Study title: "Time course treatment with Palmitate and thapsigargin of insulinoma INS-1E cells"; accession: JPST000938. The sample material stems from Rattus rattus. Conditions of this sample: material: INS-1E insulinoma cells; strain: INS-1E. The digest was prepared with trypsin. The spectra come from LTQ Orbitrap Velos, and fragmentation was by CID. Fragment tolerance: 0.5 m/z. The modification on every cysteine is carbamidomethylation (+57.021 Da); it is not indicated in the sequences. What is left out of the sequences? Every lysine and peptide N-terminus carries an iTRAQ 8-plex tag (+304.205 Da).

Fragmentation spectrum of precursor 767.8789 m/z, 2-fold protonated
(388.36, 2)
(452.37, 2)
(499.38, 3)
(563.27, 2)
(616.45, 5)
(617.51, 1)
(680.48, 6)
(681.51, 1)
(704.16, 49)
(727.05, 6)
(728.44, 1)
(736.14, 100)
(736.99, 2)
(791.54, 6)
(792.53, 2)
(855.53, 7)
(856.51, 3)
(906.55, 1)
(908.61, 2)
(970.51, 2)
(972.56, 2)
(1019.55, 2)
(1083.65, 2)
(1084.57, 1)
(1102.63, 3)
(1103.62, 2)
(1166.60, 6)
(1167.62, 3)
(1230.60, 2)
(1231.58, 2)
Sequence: M[Oxidation]LDYEM[Oxidation]LQR, 0.90
Mods: oxidation on M1 and oxidation on M6; Formula: C58[13C]7H107N16[15N]O21S2; Calculated mass: 1533.7474 Da; Precursor mass error: -2.7 ppm; Backbone bonds with an ion: 3 of 8; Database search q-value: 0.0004; Source protein: CAP-Gly domain-containing linker protein 2 (Clip2, O55156); Order not shown by the fragments: L2-D3, Y4-E5, M6-R9
Peak assignments:
m/z 855.53: y6
m/z 1083.65: y8
m/z 452.37: b1
m/z 680.48: b3
m/z 972.56: b5
m/z 681.51: b3 13C
m/z 856.51: y6 13C
m/z 1084.57: y8 13C